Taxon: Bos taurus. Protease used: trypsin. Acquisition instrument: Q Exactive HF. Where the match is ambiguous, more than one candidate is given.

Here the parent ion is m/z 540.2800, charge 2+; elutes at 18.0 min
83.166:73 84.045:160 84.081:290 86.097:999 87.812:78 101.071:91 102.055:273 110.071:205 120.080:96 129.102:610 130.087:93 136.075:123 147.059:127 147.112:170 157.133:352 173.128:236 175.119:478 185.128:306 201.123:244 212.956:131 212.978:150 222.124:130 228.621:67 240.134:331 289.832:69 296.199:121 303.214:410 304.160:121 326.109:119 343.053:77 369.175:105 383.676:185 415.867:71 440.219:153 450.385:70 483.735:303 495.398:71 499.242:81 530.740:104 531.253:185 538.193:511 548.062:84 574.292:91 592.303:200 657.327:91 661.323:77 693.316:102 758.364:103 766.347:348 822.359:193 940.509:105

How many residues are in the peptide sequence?
The peptide has 9 residues.

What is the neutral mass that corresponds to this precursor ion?
1078.545 Da; that is (m/z − 1.00728) times 2.

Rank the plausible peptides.
ISIC[+71.0371]SSDKR
Chance of being right: 99%

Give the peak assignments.
84.08 → immonium K-NH3
86.10 → immonium L/I
173.13 → a2
175.12 → y1
201.12 → b2
296.20 → b3-H2O
303.21 → y2
383.68 → y6++
440.22 → y7++
483.74 → y8++
574.29 → y5-H2O
592.30 → y5
766.35 → y6